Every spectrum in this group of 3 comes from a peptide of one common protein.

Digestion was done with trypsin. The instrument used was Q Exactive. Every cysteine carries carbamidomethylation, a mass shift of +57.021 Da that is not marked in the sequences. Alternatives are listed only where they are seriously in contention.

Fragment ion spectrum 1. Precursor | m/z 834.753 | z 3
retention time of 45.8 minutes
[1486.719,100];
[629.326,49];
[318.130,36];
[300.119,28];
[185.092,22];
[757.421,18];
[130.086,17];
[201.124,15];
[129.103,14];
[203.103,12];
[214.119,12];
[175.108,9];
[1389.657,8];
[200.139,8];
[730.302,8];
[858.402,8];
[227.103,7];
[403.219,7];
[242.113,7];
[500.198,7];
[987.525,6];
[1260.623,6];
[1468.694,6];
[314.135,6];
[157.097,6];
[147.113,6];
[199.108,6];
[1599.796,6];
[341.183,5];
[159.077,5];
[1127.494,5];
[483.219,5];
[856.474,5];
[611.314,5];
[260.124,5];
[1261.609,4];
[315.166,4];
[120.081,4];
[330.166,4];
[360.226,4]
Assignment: TTDITGTVNLPEGTDMVKPGDNVK
Certainty: high, 99%
Ions assigned:
[1486.719,100] y14;
[629.326,49] y6;
[318.130,36] b3;
[300.119,28] b3-18;
[185.092,22] b2-18;
[757.421,18] y7;
[130.086,17] y1-17;
[201.124,15] internal TV;
[129.103,14] y1-18;
[203.103,12] b2;
[214.119,12] internal VN;
[175.108,9] a2;
[1389.657,8] y13;
[200.139,8] ?;
[730.302,8] ?;
[858.402,8] ?;
[227.103,7] internal PE;
[403.219,7] ?;
[242.113,7] internal TGT-18;
[500.198,7] internal PEGTD;
[987.525,6] y9;
[1260.623,6] y12;
[1468.694,6] ?;
[314.135,6] ?;
[157.097,6] ?;
[147.113,6] y1;
[199.108,6] internal PE-28;
[1599.796,6] y15;
[341.183,5] ?;
[159.077,5] internal TG;
[1127.494,5] ?;
[483.219,5] internal PGDNV;
[856.474,5] ?;
[611.314,5] y6-18;
[260.124,5] internal TGT;
[1261.609,4] ?;
[315.166,4] y6^2;
[120.081,4] ?;
[330.166,4] internal TDI;
[360.226,4] y3

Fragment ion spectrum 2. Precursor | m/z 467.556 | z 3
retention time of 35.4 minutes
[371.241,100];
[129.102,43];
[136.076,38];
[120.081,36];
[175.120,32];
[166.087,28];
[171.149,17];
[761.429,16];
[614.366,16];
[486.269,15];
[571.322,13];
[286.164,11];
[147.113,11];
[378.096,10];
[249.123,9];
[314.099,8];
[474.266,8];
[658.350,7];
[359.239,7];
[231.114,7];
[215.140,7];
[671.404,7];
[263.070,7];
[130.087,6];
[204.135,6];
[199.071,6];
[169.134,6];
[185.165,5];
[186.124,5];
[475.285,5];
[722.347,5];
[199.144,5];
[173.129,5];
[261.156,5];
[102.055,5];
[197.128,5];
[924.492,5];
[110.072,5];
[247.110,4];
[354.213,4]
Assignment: VM[Oxidation]DDYFKDPVR
Certainty: high, 99%
Ions assigned:
[371.241,100] y3;
[129.102,43] ?;
[136.076,38] imm(Y);
[120.081,36] imm(F);
[175.120,32] y1;
[166.087,28] ?;
[171.149,17] ?;
[761.429,16] y6;
[614.366,16] y5;
[486.269,15] y4;
[571.322,13] ?;
[286.164,11] ?;
[147.113,11] ?;
[378.096,10] internal M[Oxidation]DD;
[249.123,9] ?;
[314.099,8] ?;
[474.266,8] ?;
[658.350,7] ?;
[359.239,7] ?;
[231.114,7] ?;
[215.140,7] ?;
[671.404,7] ?;
[263.070,7] internal M[Oxidation]D;
[130.087,6] ?;
[204.135,6] ?;
[199.071,6] ?;
[169.134,6] internal PV-28;
[185.165,5] ?;
[186.124,5] y3^2;
[475.285,5] ?;
[722.347,5] ?;
[199.144,5] ?;
[173.129,5] ?;
[261.156,5] ?;
[102.055,5] ?;
[197.128,5] internal PV;
[924.492,5] y7;
[110.072,5] ?;
[247.110,4] b2;
[354.213,4] y3-17

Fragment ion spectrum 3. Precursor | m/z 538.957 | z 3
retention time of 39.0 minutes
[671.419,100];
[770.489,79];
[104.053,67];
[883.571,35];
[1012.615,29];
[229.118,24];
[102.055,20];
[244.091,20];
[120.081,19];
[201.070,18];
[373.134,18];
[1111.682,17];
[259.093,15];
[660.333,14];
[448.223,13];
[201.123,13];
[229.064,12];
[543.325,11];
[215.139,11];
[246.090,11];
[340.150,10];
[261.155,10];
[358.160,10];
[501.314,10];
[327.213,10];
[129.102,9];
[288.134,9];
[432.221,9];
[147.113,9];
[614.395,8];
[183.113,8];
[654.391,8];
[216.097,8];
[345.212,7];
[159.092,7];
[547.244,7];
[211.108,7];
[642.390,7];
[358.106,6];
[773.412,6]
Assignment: MNEEVEIVGIRPTK
Certainty: high, 99%
Ions assigned:
[671.419,100] y6;
[770.489,79] y7;
[104.053,67] imm(M);
[883.571,35] y8;
[1012.615,29] y9;
[229.118,24] internal EV;
[102.055,20] imm(E);
[244.091,20] internal NE;
[120.081,19] ?;
[201.070,18] ?;
[373.134,18] internal NEE;
[1111.682,17] y10;
[259.093,15] internal EE;
[660.333,14] ?;
[448.223,13] ?;
[201.123,13] internal EV-28;
[229.064,12] b2-17;
[543.325,11] ?;
[215.139,11] ?;
[246.090,11] b2;
[340.150,10] internal EEV-18;
[261.155,10] ?;
[358.160,10] internal EEV;
[501.314,10] y4;
[327.213,10] internal GIR;
[129.102,9] y1-18;
[288.134,9] ?;
[432.221,9] ?;
[147.113,9] y1;
[614.395,8] y5;
[183.113,8] ?;
[654.391,8] y6-17;
[216.097,8] internal NE-28;
[345.212,7] y3;
[159.092,7] ?;
[547.244,7] ?;
[211.108,7] internal EV-18;
[642.390,7] ?;
[358.106,6] b3-17;
[773.412,6] ?

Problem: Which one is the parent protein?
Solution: Elongation factor Tu (tuf, S5ZR24, Treponema pedis).

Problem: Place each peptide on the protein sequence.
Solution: VMDDYFKDPVR (196-206), MNEEVEIVGIRPTK (240-253), TTDITGTVNLPEGTDMVKPGDNVK (336-359).

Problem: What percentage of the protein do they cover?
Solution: They cover 49 of 395 residues (12%).